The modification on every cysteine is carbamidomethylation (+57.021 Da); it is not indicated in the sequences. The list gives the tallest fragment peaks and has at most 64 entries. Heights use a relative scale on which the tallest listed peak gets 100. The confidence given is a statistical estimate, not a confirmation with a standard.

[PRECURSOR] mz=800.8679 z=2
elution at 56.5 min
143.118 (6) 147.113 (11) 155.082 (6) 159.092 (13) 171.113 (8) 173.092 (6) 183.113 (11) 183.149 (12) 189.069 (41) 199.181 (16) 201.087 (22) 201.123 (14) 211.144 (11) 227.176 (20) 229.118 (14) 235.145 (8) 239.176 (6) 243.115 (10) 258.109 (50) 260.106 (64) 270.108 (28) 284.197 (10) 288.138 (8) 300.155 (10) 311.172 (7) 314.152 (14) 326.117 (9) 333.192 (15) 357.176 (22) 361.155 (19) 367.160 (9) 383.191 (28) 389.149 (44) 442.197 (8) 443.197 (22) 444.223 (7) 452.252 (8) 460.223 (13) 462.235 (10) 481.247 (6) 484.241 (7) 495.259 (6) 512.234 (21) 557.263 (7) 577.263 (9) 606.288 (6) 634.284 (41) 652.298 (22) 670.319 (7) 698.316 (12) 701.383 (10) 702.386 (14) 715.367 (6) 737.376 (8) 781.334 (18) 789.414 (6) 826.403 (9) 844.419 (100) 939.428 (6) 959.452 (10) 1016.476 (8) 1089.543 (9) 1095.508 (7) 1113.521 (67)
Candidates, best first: {"MGAEVPGDPLGDEWK": "99%"}
Modifications: none; Monoisotopic mass: 1599.7239 Da; Precursor mass error: -1.7 ppm; Matched intensity: 72%; Bonds covered: 12 of 14; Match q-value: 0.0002; Species: Madurella mycetomatis; Observed mass: 1599.721 Da; Termini: one end was not made by the enzyme; Order not shown by the fragments: M1-G2, P9-L10
What each peak is: 844.419 is y7, 1113.521 is y10, 260.106 is b3, 258.109 is int. GAE, 389.149 is b4, 634.284 is y5, 189.069 is b2, 383.191 is int. EVPG, 270.108 is int. PGD, 357.176 is int. GAEV, 201.087 is int. AE, 512.234 is int. PLGDE, 361.155 is a4, 333.192 is y2, 201.123 is int. EV-CO, 229.118 is int. EV, 159.092 is Imm-W, 183.149 is int. PL-CO, 698.316 is int. PLGDEW, 147.113 is y1, 211.144 is int. PL, 300.155 is int. AEV, 462.235 is y3, 959.452 is y8, 826.403 is y7-H2O, 577.263 is y4, 367.160 is int. PGDP, 171.113 is int. LG, 1016.476 is y9, 1095.508 is y10-H2O, 557.263 is y10^2+, 444.223 is y3-H2O, 143.118 is int. LG-CO, 173.092 is int. AE-CO, 155.082 is int. PG

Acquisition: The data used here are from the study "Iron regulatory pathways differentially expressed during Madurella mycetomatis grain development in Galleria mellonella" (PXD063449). The sample comes from Madurella mycetomatis. Sample details: strain: MM55; material: mycelia; treatment: iron limitation; time: 7 days; medium: iron-deplete yeast nitrogen base with glucose and glutamine, pH 6.5; extract: SDS lysate, FASP tryptic digest. The peptides result from digestion with trypsin. Spectra were acquired by HCD fragmentation; the instrument was Q Exactive.